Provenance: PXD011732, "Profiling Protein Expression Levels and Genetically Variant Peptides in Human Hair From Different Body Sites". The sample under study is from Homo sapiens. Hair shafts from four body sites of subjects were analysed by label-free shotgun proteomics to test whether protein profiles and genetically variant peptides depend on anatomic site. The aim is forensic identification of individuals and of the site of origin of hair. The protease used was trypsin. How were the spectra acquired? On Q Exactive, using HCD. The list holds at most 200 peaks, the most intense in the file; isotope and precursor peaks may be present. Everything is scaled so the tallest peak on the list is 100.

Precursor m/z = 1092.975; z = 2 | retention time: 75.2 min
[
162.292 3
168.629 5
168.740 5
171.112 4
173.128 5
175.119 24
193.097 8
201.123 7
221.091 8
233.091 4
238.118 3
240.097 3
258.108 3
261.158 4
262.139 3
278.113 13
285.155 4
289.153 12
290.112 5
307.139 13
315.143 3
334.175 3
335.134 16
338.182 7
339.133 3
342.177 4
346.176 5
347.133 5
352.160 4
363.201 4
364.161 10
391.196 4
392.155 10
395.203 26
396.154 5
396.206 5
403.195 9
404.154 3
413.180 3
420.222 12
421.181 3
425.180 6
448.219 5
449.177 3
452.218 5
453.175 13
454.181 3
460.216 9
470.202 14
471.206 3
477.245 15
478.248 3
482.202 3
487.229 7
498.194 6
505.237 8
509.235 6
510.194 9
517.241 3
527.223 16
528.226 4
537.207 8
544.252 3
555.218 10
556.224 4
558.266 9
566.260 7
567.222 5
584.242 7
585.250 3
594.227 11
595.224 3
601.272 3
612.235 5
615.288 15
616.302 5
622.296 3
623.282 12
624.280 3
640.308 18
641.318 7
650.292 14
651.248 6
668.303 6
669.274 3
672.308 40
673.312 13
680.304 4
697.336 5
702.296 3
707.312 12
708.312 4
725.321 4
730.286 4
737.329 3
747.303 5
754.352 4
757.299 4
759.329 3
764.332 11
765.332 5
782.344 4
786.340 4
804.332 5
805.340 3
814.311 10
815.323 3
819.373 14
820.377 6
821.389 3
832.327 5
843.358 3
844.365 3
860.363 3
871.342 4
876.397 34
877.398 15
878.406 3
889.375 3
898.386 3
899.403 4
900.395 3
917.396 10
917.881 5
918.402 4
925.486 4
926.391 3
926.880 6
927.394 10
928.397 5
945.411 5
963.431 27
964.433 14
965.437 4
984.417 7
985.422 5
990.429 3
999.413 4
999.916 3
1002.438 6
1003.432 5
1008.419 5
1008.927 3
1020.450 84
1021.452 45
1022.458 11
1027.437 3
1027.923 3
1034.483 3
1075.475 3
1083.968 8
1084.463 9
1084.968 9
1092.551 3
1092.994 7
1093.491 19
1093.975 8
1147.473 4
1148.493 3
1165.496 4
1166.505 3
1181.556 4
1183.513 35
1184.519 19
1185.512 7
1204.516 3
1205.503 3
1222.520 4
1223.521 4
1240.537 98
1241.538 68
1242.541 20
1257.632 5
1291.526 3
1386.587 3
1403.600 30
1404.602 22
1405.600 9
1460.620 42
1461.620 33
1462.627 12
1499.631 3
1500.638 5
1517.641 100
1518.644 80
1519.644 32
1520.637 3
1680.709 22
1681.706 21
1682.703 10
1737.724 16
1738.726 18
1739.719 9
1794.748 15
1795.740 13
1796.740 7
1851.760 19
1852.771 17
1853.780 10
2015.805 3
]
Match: LGYGGGYGGYGYGSGFGGYGYR (confidence 0.99)
Modifications: none
Molecular formula: C102H129N25O30
Protein match: Keratin-associated protein 19-5 (KRTAP19-5, Q3LI72)
Location: 35-56
Neutral mass: 2183.935 Da
Peak assignments:
  175.12 y1
  338.18 y2
  395.20 y3
  558.27 y4
  615.29 y5
  672.31 y6
  819.37 y7
  876.40 y8
  963.43 y9
  1020.45 y10
  1183.51 y11
  1240.54 y12
  1403.60 y13
  702.30 y13(2+)
  1460.62 y14
  1517.64 y15
  759.33 y15(2+)
  1680.71 y16
  1737.72 y17
  1794.75 y18
  1851.76 y19
  926.39 y19(2+)
  171.11 b2
  334.18 b3
  391.20 b4
  448.22 b5
  505.24 b6
  668.30 b7
  725.32 b8
  782.34 b9
  945.41 b10
  1002.44 b11
  1165.50 b12
  1222.52 b13
  1499.63 y15-H2O
  860.36 y17-H2O(2+)
  917.88 y19-NH3(2+)
  999.41 y20-NH3(2+)
  1027.92 y21-NH3(2+)
  487.23 b6-H2O
  650.29 b7-H2O
  707.31 b8-H2O
  764.33 b9-H2O
  927.39 b10-H2O
  984.42 b11-H2O
  1147.47 b12-H2O
  1291.53 b14-H2O
  363.20 a4
  420.22 a5
  477.25 a6
  640.31 a7
  754.35 a9
  1083.97 precursor-H2O(2+)
  193.10 int GY-CO
  221.09 int GY
  278.11 int GYG
  335.13 int GYGG
  425.18 int FGGY
  396.21 y3 isotope
  478.25 a6 isotope
  673.31 y6 isotope
  708.31 b8-H2O isotope
  765.33 b9-H2O isotope
  820.38 y7 isotope
  877.40 y8 isotope
  878.41 y8 2nd isotope
  928.40 b10-H2O isotope
  964.43 y9 isotope
  965.44 y9 2nd isotope
  985.42 b11-H2O isotope
  999.92 y20-NH3(2+) isotope
  1021.45 y10 isotope
  1022.46 y10 2nd isotope
  1084.46 precursor-H2O(2+) isotope
  1084.97 precursor-H2O(2+) 2nd isotope
  1166.51 b12 isotope
  1184.52 y11 isotope
  1185.51 y11 2nd isotope
  1223.52 b13 isotope
  1241.54 y12 isotope
  1242.54 y12 2nd isotope
  1404.60 y13 isotope
  1405.60 y13 2nd isotope
  1461.62 y14 isotope
  1462.63 y14 2nd isotope
  1500.64 y15-H2O isotope
  1518.64 y15 isotope
  1519.64 y15 2nd isotope
  1520.64 y15 3rd isotope
  1681.71 y16 isotope
  1682.70 y16 2nd isotope
  1738.73 y17 isotope
  1739.72 y17 2nd isotope
  1795.74 y18 isotope
  1796.74 y18 2nd isotope
  1852.77 y19 isotope
  1853.78 y19 2nd isotope